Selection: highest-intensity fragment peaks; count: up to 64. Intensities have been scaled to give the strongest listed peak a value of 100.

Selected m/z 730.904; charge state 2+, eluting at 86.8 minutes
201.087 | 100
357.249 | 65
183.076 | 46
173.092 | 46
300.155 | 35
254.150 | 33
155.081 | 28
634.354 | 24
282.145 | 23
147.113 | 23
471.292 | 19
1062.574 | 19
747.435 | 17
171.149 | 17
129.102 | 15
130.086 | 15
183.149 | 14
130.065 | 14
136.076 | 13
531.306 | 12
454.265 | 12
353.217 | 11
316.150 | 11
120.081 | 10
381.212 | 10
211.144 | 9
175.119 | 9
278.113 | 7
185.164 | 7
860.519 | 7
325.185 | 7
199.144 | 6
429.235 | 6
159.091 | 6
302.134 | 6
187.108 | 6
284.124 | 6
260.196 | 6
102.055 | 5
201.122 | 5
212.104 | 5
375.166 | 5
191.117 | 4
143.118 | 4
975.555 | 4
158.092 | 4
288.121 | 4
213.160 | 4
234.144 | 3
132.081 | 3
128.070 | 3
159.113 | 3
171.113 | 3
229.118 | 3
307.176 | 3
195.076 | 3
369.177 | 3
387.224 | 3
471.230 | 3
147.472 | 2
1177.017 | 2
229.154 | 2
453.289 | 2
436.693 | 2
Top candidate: EAVVSDIIYNPLK [0.99]
Cleavages seen: 11 of 12; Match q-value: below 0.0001; Taxon: Priestia megaterium; Precursor neutral mass: 1459.793 Da
Peak labels:
mz,ion
147.11,y1+
260.20,y2+
357.25,y3+
471.29,y4+
634.35,y5+
747.44,y6+
860.52,y7+
975.56,y8+
1062.57,y9+
201.09,b2+
300.16,b3+
129.10,y1-H2O+
130.09,y1-NH3+
454.27,y4-NH3+
183.08,b2-H2O+
282.15,b3-H2O+
381.21,b4-H2O+
102.06,a1+
173.09,a2+
143.12,AV-CO internal
159.11,VS-CO internal
171.11,AV internal
171.15,VV-CO internal
183.15,PL-CO internal
187.11,VS internal
199.14,VV internal
201.12,DI-CO internal
211.14,PL internal
212.10,NP internal
229.12,DI internal
278.11,YN internal
284.12,VSD-H2O internal
302.13,VSD internal
316.15,SDI internal
325.19,NPL internal
375.17,YNP internal
429.24,SDII internal
136.08,Imm-Y

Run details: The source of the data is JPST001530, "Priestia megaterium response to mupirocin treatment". Species sampled: Priestia megaterium NBRC 15308 = ATCC 14581. The sample: strain: NBRC 15308 (ATCC 14581). Peptides were generated by digestion with trypsin. Instrument of acquisition: Q Exactive.